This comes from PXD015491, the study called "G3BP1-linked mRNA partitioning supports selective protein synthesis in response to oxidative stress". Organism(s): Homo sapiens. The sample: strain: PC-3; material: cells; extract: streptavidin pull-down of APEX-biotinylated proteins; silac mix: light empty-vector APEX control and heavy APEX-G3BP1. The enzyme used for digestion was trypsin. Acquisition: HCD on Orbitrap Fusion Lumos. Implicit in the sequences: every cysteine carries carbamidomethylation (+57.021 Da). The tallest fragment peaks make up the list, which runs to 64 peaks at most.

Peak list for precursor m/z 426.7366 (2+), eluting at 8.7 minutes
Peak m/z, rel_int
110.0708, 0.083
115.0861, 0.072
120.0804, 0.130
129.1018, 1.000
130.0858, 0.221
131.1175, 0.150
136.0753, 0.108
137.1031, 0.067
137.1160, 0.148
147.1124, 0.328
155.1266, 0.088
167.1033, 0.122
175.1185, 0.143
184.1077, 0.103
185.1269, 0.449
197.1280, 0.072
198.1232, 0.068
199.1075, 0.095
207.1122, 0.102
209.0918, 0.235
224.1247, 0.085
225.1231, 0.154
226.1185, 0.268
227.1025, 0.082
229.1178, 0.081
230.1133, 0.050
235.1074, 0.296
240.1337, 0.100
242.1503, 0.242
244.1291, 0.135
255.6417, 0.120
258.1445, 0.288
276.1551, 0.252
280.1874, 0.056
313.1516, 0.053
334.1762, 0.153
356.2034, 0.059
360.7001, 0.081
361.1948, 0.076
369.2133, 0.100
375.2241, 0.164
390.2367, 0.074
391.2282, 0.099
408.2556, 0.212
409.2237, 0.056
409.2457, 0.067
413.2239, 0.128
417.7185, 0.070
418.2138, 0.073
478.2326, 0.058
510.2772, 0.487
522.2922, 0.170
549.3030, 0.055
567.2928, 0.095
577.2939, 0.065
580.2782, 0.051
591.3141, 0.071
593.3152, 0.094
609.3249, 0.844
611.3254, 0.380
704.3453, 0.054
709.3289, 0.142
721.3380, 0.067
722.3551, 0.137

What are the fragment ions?
155.1266 is y1 +K[Label:13C(6)15N(2)], 356.2034 is y4 +GGS, 413.2239 is y5 +G, 207.1122 is y5++, 510.2772 is y6 +P, 255.6417 is y6++, 242.1503 is b2 +LQ, 137.1160 is y1-H2O, 722.3551 is y8-NH3, 361.1948 is y8-H2O++, 225.1231 is b2-NH3, 313.1516 is internal TPGG

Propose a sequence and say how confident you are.
LQTPGGGSK[Label:13C(6)15N(2)]
How sure: secure

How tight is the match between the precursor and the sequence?
Calculated m/z: 426.7369; error: -0.7 ppm.